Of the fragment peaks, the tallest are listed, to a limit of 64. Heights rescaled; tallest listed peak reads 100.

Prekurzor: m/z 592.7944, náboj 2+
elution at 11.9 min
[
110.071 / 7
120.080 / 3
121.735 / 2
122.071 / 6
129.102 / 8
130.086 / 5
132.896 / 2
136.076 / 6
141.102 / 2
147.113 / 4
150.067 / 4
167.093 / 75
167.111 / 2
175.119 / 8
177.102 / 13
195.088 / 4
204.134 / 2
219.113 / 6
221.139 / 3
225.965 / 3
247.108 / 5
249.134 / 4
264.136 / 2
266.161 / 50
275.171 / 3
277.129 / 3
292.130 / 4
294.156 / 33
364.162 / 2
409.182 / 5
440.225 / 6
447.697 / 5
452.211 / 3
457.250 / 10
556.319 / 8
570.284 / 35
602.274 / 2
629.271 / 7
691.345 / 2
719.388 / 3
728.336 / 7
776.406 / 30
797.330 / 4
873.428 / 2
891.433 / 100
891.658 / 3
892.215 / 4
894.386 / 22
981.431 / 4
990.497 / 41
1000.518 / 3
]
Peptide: H(cam)VDGYVPNAR - 70%; else (cam)-HVDGYVPNAR - 20%
Observed mass: 1183.574 Da
Fragment ions, taking the likeliest candidate: 110.071 = imm(H); 136.076 = imm(Y); 167.093 = a1; 175.119 = y1; 266.161 = a2; 294.156 = b2; 409.182 = b3; 440.225 = y4-NH3; 457.250 = y4; 556.319 = y5; 629.271 = b5; 719.388 = y6; 728.336 = b6; 776.406 = y7; 873.428 = y8-H2O; 891.433 = y8; 990.497 = y9

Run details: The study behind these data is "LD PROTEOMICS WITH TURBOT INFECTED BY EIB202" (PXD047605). Sample: Scophthalmus maximus. Sample conditions: material: liver lipid droplets; time: 48 hours post-injection; treatment: PBS injection (control). Digestion was done with trypsin. Setup: Q Exactive HF, HCD.